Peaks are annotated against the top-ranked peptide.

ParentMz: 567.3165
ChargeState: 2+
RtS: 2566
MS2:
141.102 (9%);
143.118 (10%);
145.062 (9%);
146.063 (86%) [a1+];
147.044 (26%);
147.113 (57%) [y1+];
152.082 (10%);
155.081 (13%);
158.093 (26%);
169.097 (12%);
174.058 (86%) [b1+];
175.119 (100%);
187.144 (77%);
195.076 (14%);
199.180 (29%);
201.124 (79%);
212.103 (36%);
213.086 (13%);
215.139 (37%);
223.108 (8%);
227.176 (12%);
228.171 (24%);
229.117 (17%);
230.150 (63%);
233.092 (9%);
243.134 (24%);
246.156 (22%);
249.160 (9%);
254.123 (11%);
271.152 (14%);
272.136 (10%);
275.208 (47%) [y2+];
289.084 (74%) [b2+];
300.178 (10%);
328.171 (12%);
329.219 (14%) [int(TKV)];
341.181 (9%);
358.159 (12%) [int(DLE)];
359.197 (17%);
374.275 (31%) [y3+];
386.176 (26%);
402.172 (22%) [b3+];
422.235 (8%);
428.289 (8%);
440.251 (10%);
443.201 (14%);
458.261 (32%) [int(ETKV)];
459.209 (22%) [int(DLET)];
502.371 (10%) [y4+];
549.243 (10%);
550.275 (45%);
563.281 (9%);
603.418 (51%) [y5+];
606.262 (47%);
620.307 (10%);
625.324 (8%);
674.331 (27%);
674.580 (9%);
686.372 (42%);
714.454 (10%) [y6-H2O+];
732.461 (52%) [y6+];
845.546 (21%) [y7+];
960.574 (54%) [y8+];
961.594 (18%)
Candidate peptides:
1. (+42.01)-MDLETKVKK - 0.99
Modifications: acetylation on the N-terminus; Chemical formula: C49H88N12O16S; Theoretical neutral mass: 1132.6162 Da; Precursor error: +2.0 ppm; Explained intensity: 39%; Bond coverage: 8 of 8; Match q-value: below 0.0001; Observed mass: 1132.618 Da; Order not shown by the fragments: none

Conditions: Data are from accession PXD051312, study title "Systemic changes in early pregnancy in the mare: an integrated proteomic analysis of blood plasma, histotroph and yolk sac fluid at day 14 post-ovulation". Material from Equus caballus was analysed. The study examines systemic proteome changes in early equine pregnancy by comparing blood plasma from pregnant and non-pregnant Thoroughbred mares at day 14 after ovulation. Plasma results were aligned with proteomes of uterine fluid (histotroph) and conceptus yolk sac fluid from 14-day pregnant mares. Protein cleavage by trypsin. Fragmented by HCD.